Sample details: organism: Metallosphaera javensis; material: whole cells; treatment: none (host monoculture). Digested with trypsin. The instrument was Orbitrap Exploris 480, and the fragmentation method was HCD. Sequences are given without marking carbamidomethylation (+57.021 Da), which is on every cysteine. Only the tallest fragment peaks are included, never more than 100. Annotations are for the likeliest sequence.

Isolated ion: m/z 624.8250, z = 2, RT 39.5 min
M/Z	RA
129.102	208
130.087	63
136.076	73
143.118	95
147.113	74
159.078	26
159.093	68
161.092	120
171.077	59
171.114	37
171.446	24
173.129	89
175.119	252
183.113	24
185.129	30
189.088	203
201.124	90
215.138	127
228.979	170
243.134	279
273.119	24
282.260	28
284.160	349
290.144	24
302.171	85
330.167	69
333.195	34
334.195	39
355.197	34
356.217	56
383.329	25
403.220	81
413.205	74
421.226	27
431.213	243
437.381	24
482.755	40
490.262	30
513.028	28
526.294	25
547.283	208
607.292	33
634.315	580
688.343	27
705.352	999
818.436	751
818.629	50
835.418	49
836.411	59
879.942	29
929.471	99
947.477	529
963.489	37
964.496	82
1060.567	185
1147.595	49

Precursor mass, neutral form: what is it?
Mass (neutral) 1247.635 Da, computed as (m/z − 1.00728) × 2.

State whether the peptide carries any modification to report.
Nope.

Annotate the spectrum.
705.352 y7 | 818.436 y8 | 634.315 y6 | 947.477 y9 | 284.160 b3-H2O | 243.134 int(LE) | 175.119 y1 | 431.213 b4 | 547.283 y5 | 189.088 b2 | 1060.567 y10 | 215.138 int(LE-CO) | 161.092 a2 | 929.471 y9-H2O | 201.124 int(SL) | 173.129 int(SL-CO) | 302.171 b3 | 403.220 a4 | 413.205 b4-H2O | 330.167 int(SLE) | 171.077 b2-H2O | 356.217 int(LEI) | 1147.595 y11 | 490.262 y4 | 185.129 int(IA) | 159.078 int(AS) | 183.113 int(SL-H2O) | 273.119 y2-NH3 | 290.144 y2

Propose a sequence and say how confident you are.
TSLEIASGSLDR [99%]

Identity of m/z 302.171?
Peak at m/z 302.171, assigned b3: the first 3 residues (TSL), charge 1+.

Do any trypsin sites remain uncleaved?
No missed cleavages.

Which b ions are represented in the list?
b2, b3 and b4.

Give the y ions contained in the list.
y1, y2, y4, y5, y6, y7, y8, y9, y10 and y11.